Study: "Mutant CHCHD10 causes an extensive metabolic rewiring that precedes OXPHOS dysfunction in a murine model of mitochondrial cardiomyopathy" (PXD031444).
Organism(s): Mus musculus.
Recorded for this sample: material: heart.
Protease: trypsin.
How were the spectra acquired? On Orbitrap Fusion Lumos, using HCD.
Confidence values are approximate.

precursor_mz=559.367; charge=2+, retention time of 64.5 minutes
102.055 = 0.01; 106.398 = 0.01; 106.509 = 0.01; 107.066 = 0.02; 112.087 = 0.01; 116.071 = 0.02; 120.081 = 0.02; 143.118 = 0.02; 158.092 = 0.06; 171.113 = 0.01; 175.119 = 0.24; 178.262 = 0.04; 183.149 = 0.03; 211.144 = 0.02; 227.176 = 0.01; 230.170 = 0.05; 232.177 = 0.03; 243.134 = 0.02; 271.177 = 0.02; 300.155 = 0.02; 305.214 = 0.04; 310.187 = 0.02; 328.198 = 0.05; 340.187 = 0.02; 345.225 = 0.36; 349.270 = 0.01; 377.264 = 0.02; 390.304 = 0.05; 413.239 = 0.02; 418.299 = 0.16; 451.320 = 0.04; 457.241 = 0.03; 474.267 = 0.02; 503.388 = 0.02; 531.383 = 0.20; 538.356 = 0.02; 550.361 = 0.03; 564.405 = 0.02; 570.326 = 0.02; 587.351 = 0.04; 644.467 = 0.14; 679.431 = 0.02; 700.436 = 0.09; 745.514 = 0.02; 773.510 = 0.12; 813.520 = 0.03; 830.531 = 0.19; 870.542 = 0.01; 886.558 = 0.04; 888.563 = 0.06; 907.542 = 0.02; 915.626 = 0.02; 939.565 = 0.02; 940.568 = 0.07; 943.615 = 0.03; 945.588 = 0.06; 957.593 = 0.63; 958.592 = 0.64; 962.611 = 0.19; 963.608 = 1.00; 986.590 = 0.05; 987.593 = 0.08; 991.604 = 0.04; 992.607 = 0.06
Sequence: [TMTpro]-LIIEGIR - 98%
Elemental formula: C45[13C]7H93N11[15N]2O13 | Intensity explained: 37% | Observed mass: 1116.719 Da | Residues the ladder does not order: none
Peak annotations:
102.055 → imm E
112.087 → imm R-NH3
158.092 → y1-NH3
175.119 → y1
271.177 → y2-NH3
300.155 → internal-IEG
305.214 → tag ion
328.198 → y3-NH3
345.225 → y3
390.304 → a1
413.239 → internal-IIEG
418.299 → b1
457.241 → y4-NH3
474.267 → y4
503.388 → a2
531.383 → b2
550.361 → p-H2O++
570.326 → y5-NH3
587.351 → y5
644.467 → b3
700.436 → y6
745.514 → a4
773.510 → b4
830.531 → b5
915.626 → a6
943.615 → b6